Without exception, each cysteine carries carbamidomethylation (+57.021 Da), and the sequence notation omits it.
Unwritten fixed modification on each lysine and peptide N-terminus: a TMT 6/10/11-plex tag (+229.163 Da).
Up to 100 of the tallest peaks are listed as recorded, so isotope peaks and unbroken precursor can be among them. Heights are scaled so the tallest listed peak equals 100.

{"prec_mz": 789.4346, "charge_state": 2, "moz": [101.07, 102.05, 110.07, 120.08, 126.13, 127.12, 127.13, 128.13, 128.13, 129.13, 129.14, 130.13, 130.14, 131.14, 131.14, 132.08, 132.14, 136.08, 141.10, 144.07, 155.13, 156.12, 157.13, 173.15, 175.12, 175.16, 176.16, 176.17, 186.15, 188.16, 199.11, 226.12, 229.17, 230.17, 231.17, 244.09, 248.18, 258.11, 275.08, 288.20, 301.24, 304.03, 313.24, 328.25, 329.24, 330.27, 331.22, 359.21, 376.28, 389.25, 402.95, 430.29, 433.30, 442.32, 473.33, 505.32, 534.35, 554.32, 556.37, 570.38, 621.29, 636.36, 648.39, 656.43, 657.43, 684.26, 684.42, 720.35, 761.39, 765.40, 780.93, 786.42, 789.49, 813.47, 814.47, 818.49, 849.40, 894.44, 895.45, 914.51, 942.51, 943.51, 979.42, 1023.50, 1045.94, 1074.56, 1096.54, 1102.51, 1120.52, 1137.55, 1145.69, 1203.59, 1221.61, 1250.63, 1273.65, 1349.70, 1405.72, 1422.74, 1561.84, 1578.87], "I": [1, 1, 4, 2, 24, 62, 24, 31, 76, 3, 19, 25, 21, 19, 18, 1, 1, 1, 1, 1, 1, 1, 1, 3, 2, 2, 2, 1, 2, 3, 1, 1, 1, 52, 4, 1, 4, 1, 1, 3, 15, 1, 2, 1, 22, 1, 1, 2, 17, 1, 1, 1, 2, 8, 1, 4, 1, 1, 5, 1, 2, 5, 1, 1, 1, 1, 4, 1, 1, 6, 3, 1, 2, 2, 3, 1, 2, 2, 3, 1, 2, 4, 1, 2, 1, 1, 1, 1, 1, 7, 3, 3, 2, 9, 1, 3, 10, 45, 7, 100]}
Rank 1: VLNQEEMEK [firm]
Mods: only the fixed ones | Formula: C62[13C]8H118N14[15N]2O22S | Share of listed intensity explained: 63% | Bond coverage: 8 of 8 | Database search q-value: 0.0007 | Protein match: Caspase recruitment domain-containing protein 16 (CARD16, Q5EG05) | Position in protein: 34-42 | Organism: Homo sapiens | Order not shown by the fragments: none
Fragment matches: 376.28 = y1 +K | 505.32 = y2 +E | 636.36 = y3 +M | 765.40 = y4 +E | 894.44 = y5 +E | 329.24 = b1 +V | 442.32 = b2 +L | 556.37 = b3 +N | 684.42 = b4 +Q | 813.47 = b5 +E | 942.51 = b6 +E | 301.24 = a1 | 656.43 = a4 | 914.51 = a6 | 101.07 = imm Q | 102.05 = imm E | 230.17 = cleaved tag | 126.13 = reporter ion | 127.12 = reporter ion | 127.13 = reporter ion | 128.13 = reporter ion | 128.13 = reporter ion | 129.13 = reporter ion | 129.14 = reporter ion | 130.13 = reporter ion | 130.14 = reporter ion | 131.14 = reporter ion | 131.14 = reporter ion | 132.14 = reporter ion M+1 | 231.17 = cleaved tag M+1

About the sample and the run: The sample material stems from Homo sapiens. Sample conditions: material: esophageal biopsy; multiplexed: Barrett's esophagus, paired adjacent normal and non-Barrett's control biopsies. Protein cleavage by trypsin. Data acquired on Q Exactive HF-X. Fragment m/z values are singly charged equivalents where a charge could be assigned, and as recorded otherwise.